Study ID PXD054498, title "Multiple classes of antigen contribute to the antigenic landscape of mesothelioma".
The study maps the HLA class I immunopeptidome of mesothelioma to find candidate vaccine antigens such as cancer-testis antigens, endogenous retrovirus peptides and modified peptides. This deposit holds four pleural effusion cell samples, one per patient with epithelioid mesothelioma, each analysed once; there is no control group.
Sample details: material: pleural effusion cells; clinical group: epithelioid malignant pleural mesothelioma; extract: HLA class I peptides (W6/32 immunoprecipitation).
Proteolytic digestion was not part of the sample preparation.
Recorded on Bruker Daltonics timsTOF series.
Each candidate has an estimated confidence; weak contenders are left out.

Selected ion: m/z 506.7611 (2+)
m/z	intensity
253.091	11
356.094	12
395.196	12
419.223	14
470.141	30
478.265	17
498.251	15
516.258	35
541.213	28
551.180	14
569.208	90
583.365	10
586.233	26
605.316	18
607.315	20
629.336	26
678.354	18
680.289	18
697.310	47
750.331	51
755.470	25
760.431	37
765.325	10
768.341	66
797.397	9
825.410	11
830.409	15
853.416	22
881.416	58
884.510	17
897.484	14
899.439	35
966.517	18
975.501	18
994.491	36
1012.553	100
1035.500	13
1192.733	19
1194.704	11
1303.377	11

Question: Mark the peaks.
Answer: y7 = 760.431; y8 +H = 897.484; b2 +DH = 253.091; b3 +C = 356.094; b4 +N = 470.141; b5 +V = 569.208; b6 +K = 697.310; b7 +A = 768.341; b8 +L = 881.416; b6-NH3 = 680.289; b7-H2O = 750.331; a5 = 541.213; a8 = 853.416; p-NH3++ = 498.251

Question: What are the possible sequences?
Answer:
* DHCNVKALL: 0.99

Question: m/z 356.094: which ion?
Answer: m/z 356.094 corresponds to b3, i.e. the first 3 residues (DHC), charge 1+.

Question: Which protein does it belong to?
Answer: Probable E3 ubiquitin-protein ligase HERC6 (HERC6, Q8IVU3), residues 555 to 563.